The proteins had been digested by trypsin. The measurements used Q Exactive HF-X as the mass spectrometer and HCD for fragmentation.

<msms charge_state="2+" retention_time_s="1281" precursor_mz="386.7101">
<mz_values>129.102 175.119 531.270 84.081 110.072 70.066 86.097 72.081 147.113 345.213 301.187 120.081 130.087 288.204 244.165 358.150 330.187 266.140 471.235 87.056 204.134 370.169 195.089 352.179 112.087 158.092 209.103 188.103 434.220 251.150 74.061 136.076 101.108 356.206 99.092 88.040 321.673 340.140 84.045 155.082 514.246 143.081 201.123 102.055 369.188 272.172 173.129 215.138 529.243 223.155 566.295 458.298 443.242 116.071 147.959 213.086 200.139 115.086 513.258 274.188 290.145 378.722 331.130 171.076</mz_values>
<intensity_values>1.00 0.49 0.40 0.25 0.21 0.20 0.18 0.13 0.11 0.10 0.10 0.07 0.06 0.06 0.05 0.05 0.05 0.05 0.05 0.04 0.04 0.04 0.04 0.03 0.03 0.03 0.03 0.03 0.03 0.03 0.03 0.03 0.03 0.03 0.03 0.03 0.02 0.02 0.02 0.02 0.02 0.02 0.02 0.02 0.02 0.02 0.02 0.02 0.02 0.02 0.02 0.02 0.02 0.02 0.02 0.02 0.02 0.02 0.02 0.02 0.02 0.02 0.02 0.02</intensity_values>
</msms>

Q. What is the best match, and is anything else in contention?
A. [+42.0106]-AKPCGVR (secure)

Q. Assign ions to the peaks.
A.
70.066,Imm-P
72.081,Imm-V
84.081,Imm-K-NH3
101.108,Imm-K
112.087,Imm-R-NH3
158.092,y1-NH3
175.119,y1
209.103,y4-NH3^2+
266.140,y5^2+
274.188,y2
321.673,y6-NH3^2+
330.187,y6^2+
434.220,y4
514.246,y5-NH3
531.270,y5

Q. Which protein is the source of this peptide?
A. Proteasome activator complex subunit 2 (PSME2, Q9UL46), residues 2 to 8.